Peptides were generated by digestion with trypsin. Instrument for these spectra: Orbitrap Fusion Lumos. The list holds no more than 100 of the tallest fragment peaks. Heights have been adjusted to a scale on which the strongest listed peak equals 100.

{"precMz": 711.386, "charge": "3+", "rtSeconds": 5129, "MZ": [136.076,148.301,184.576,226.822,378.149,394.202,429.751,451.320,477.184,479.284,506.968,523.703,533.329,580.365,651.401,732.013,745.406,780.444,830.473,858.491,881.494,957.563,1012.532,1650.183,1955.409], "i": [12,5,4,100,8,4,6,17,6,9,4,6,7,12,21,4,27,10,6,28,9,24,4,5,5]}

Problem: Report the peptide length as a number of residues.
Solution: 13 residues.

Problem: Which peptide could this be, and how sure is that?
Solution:
#1 (tmtpro)-DLPDLVYMTEAEK(tmtpro) (prob. 0.99)

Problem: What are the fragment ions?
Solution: 136.076 = Y immonium, 451.320 = y1, 533.329 = b2, 580.365 = y2, 651.401 = y3, 745.406 = b4, 780.444 = y4, 858.491 = b5, 881.494 = y5, 957.563 = b6, 1012.532 = y6